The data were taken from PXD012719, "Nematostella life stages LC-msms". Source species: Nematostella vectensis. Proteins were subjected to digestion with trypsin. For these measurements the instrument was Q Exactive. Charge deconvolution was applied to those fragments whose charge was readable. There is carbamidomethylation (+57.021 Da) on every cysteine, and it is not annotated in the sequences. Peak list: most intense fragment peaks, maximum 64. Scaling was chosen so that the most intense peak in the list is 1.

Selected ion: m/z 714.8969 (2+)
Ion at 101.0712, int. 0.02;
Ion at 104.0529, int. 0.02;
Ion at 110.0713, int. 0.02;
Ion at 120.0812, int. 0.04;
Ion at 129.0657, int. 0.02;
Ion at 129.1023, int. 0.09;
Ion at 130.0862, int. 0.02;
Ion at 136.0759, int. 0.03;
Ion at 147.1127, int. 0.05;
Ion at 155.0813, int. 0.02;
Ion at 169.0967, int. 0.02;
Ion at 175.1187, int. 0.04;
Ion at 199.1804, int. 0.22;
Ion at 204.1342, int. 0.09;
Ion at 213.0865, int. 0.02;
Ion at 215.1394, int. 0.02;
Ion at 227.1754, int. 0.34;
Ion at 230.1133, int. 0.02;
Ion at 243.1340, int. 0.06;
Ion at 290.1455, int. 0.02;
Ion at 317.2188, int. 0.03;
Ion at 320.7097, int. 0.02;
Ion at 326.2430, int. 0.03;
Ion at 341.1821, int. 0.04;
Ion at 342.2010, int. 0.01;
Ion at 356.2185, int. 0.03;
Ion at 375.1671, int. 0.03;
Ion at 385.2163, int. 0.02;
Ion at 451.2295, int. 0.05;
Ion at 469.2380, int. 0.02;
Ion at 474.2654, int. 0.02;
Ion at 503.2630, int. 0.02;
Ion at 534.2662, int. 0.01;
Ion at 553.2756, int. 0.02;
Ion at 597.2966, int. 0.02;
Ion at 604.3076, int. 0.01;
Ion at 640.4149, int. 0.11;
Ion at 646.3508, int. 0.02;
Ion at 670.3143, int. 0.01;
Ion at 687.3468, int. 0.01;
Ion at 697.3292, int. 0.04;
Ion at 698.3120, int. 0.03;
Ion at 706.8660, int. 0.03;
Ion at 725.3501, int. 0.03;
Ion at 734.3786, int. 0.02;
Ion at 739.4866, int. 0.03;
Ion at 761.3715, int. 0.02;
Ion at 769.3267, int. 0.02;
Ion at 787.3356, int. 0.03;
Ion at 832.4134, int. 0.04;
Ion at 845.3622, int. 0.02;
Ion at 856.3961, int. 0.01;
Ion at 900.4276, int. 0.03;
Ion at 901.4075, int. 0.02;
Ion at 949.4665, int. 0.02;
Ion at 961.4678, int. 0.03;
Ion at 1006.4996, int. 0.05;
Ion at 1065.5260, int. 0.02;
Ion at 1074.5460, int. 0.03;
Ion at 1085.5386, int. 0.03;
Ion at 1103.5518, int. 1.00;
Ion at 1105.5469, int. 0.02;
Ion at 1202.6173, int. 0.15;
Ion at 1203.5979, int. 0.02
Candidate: LIVPGSQCGSIIGK, probability 99%
Formula: C62H109N17O19S
Calculated mass: 1427.7806 Da
Error: -1.0 ppm
Intensity explained: 64%
Backbone bonds with an ion: 7 of 13
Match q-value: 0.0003
Protein: K Homology domain-containing protein (NEMVEDRAFT_v1g236828, A7S1C6)
Position in protein: 112-125
Organism: Nematostella vectensis
Measured neutral mass: 1427.779 Da
Interpreted peaks: 101.07 is imm Q | 129.10 is y1-H2O | 130.09 is y1-NH3 | 147.11 is y1 | 155.08 is PG internal | 199.18 is a2 | 204.13 is y2 | 227.18 is b2 | 317.22 is y3 | 326.24 is b3 | 341.18 is VPGS internal | 734.38 is y7 | 1006.50 is y10 | 1085.54 is y11-H2O | 1103.55 is y11 | 1202.62 is y12